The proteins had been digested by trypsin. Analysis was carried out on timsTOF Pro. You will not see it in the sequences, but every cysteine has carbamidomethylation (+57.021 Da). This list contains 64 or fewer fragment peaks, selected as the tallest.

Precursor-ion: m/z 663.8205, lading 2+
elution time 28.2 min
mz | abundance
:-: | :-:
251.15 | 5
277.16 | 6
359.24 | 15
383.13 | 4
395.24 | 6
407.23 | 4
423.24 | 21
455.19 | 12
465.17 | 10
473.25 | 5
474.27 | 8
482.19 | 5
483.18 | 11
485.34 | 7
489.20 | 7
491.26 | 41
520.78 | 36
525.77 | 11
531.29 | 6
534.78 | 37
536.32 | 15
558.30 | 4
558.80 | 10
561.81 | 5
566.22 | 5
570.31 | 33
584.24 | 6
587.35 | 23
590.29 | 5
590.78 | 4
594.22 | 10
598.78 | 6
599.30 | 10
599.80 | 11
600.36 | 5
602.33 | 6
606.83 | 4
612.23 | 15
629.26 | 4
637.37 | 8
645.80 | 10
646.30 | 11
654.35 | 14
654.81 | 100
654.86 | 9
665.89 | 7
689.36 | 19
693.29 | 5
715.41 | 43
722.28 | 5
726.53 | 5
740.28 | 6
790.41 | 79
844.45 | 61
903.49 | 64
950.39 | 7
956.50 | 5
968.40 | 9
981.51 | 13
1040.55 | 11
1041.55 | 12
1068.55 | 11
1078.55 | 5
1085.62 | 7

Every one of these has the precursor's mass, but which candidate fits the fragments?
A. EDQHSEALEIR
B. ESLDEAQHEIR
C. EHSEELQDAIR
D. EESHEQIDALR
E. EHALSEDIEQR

D; EESHEQIDALR.

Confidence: 0.99
Identified fragments:
precursor-H2O^2 654.81
y7 844.45
y6 715.41
y8^2 491.26
y9^2 534.78
y5 587.35
y3 359.24
b5 612.23
y8 981.51
a4 455.19
y9 1068.55
y9-H2O^2 525.77
y10^2 iso1 599.80
b4 483.18
b4-H2O 465.17
b5-H2O 594.22
y10^2 599.30
b8 968.40
y4 474.27
b8-H2O 950.39
a5 584.24
b6 740.28
b6-H2O 722.28
y10-H2O^2 590.29
y10-NH3^2 590.78